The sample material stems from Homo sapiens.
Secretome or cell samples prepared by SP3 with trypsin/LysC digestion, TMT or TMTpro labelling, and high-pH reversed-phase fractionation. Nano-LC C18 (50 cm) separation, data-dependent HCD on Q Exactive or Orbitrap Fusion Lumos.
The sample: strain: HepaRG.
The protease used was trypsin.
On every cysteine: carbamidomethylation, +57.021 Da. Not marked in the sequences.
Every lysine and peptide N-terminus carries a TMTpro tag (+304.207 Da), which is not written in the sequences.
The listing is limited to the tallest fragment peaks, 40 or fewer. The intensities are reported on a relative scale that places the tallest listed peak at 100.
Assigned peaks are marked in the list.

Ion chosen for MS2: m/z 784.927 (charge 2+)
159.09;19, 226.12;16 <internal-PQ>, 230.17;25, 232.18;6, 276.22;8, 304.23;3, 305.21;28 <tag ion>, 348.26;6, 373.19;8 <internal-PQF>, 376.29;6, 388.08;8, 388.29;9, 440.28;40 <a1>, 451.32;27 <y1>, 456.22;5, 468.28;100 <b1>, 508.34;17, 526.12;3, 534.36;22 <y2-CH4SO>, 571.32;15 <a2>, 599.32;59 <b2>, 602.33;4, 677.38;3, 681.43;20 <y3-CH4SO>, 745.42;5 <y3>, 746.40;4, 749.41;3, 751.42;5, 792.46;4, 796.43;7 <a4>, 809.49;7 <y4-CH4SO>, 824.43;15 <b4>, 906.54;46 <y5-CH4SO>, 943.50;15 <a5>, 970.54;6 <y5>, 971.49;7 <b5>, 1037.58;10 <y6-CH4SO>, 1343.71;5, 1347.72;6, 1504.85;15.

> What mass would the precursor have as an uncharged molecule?
(m/z − 1.00728) × 2 = 1567.839 Da.

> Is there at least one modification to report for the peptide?
Yes. To report: oxidation on M6.

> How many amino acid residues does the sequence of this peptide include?
Residues: 7.

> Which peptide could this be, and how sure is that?
YMPQFM(ox)K
Probability correct: 99%

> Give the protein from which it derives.
Oligoribonuclease, mitochondrial (REXO2, Q9Y3B8), residues 154 to 160.

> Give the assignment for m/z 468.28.
At m/z 468.28: b1, corresponding to the first residue (Y), charge 1+.

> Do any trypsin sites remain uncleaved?
No.